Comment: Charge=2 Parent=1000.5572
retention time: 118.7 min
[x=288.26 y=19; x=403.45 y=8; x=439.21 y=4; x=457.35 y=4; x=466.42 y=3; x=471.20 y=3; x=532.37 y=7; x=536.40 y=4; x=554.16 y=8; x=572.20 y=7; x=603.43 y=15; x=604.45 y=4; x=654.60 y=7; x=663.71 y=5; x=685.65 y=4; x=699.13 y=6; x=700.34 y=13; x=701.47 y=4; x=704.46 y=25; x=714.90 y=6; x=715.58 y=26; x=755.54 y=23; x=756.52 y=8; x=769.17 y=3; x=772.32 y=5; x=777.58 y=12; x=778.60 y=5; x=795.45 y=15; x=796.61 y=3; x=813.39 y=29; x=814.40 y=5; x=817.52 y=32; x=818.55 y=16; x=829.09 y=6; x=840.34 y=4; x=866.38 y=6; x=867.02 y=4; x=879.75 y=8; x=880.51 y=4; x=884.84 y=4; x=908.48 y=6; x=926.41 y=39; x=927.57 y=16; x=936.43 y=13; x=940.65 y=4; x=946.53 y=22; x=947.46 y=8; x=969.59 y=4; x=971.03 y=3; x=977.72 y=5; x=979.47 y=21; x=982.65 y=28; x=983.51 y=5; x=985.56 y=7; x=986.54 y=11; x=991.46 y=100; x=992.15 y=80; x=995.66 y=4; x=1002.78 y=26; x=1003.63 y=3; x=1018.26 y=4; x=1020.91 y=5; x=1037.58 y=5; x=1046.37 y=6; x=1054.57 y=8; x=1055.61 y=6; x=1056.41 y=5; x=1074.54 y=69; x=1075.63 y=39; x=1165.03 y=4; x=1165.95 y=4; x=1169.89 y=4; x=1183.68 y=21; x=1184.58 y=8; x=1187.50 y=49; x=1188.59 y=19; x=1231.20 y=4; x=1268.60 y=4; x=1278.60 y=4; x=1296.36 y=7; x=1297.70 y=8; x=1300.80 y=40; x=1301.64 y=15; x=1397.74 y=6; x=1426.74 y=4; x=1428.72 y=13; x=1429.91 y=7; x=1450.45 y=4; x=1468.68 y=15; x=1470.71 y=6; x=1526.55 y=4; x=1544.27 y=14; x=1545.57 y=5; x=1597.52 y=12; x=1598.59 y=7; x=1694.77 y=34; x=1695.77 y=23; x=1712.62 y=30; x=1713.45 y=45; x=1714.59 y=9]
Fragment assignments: 288.26 = y2 | 403.45 = y3 | 532.37 = y4 | 603.43 = y5 | 704.46 = y6 | 817.52 = y7 | 946.53 = y8 | 1074.54 = y10 | 1187.50 = y11 | 1300.80 = y12 | 1428.72 = y13 | 714.90 = y13²⁺ | 829.09 = y15²⁺ | 879.75 = y16²⁺ | 936.43 = y17²⁺ | 457.35 = b4 | 572.20 = b5 | 700.34 = b6 | 813.39 = b7 | 926.41 = b8 | 1054.57 = b10 | 1183.68 = b11 | 1397.74 = b13 | 1468.68 = b14 | 985.56 = y9-H2O | 986.54 = y9-NH3 | 439.21 = b4-H2O | 554.16 = b5-H2O | 795.45 = b7-H2O | 908.48 = b8-H2O | 979.47 = b9-H2O | 1037.58 = b10-NH3 | 1694.77 = b16-H2O | 969.59 = a9 | 991.46 = p-H2O²⁺ | 604.45 = y5 M+1 | 701.47 = b6 M+1 | 814.40 = b7 M+1 | 818.55 = y7 M+1 | 927.57 = b8 M+1 | 947.46 = y8 M+1 | 1055.61 = b10 M+1 | 1075.63 = y10 M+1 | 1184.58 = b11 M+1 | 1188.59 = y11 M+1 | 1301.64 = y12 M+1 | 1429.91 = y13 M+1 | 1695.77 = b16-H2O M+1
Putative peptide: ELTLDKLLAGELTAEDLR
P(correct): 0.99
Modifications: none
Molecular formula: C87H150N22O31
Theoretical neutral mass: 1999.0837 Da
Precursor error: +8.1 ppm
Intensity explained: 63%
Bond coverage: 15 of 17
Protein match: Propanediol dehydratase small subunit PduE (pduE, A0A4V1GM22)
Protein's organism: Eubacterium maltosivorans
Stretches of unproven order: A9-G10, L17-R18

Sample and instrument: Source organism: Eubacterium maltosivorans. Sample conditions: material: cells; time: late exponential phase. Digestion enzyme: trypsin. Acquired on LTQ Orbitrap with CID. Fragment m/z values are accurate only to about 0.5.